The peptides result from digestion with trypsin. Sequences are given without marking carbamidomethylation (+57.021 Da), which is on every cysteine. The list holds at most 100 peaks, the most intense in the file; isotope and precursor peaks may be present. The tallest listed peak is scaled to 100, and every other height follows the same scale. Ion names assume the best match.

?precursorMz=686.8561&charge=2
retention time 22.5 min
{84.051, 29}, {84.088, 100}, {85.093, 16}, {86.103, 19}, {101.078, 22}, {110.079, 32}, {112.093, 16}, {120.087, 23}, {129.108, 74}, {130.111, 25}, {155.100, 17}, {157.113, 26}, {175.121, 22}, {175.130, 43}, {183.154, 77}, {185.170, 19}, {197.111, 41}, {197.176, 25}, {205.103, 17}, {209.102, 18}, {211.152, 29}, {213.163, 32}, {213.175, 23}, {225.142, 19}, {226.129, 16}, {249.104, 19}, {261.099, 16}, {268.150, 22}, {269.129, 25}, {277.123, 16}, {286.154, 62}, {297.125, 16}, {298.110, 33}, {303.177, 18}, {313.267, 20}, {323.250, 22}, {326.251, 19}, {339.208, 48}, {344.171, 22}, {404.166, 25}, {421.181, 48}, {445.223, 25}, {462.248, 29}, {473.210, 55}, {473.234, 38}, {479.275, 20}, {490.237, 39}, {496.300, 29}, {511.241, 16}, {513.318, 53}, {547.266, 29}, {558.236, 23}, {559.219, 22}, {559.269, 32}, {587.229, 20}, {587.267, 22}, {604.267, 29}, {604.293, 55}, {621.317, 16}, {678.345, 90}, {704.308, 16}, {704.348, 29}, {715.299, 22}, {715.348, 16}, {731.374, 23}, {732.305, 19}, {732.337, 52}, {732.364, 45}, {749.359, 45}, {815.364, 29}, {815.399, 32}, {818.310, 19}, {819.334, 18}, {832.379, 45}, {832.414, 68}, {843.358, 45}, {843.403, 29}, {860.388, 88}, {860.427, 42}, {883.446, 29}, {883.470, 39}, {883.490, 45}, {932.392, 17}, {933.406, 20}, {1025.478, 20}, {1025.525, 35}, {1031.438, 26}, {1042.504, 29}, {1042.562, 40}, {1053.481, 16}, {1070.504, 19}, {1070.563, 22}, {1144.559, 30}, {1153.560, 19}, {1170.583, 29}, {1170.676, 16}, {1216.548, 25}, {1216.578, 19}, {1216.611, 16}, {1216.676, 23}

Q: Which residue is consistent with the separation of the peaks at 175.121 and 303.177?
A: Observed difference: 128.056. Matching residue: glutamine (Q). Residue mass: 128.059.

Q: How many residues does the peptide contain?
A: It contains 12 residues.

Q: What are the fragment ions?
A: parent-NH3++ at 678.345; b8 at 860.388; y2-NH3 at 286.154; b4-NH3 at 473.210; b6 at 604.293; y4 at 513.318; b7 at 732.337; b8-NH3 at 843.358; b4 at 490.237; y8 at 883.470; a4 at 462.248; a7 at 704.348; b5 at 547.266; b6-NH3 at 587.267; y1 at 175.121; b3-NH3 at 344.171; y2 at 303.177; y11 at 1216.611

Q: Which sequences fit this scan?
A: RGFEGGQQPLQR (near certain)

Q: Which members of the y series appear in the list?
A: y1, y2, y4, y8 and y11.